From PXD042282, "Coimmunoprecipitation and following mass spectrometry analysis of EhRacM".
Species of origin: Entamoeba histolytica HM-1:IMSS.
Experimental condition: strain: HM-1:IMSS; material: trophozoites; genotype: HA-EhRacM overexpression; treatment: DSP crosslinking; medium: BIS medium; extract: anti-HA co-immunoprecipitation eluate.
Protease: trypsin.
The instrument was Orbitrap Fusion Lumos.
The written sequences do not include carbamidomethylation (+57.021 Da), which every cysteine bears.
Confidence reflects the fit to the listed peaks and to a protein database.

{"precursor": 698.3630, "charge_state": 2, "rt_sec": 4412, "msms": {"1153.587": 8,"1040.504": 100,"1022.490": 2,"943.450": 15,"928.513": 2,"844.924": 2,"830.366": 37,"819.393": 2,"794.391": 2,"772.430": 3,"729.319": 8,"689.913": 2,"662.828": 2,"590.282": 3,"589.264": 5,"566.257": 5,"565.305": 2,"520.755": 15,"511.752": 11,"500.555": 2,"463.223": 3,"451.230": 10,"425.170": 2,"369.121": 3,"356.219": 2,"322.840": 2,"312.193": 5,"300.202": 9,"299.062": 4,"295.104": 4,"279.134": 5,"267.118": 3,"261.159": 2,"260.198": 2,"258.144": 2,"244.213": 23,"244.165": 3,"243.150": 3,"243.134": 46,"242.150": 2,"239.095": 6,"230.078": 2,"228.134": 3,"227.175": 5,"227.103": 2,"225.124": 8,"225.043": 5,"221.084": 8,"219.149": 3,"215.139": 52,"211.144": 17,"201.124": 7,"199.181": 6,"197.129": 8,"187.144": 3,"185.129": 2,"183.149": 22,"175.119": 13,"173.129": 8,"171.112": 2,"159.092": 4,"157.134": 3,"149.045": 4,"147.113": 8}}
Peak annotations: 175.119 is y1 +R; 451.230 is y3 +FE; 566.257 is y4 +D; 729.319 is y5 +Y; 830.366 is y6 +T; 943.450 is y7 +L; 1040.504 is y8 +P; 520.755 is y8(2+); 1153.587 is y9 +I; 243.134 is b2 +EI; 356.219 is b3 +I; 463.223 is y7-H2O(2+); 1022.490 is y8-H2O; 511.752 is y8-H2O(2+); 225.124 is b2-H2O; 215.139 is a2; 183.149 is int IP-CO; 199.181 is int II-CO; 211.144 is int IP; 227.175 is int II; 312.193 is int PLT; 590.282 is int PLTYD
Candidate: EIIPLTYDFER
Match confidence: firm
Chemical formula: C65H98N14O20; Monoisotopic mass: 1394.7082 Da; Precursor mass error: +2.3 ppm; Share of listed intensity explained: 69%; Backbone bonds with an ion: 8 of 10; Protein match: Leucine-rich repeat containing protein (EHI_073680, C4LXM8); Protein positions: 412-422; Protein's organism: Entamoeba histolytica; Order not fixed by the main ion series: E1-I2, F9-E10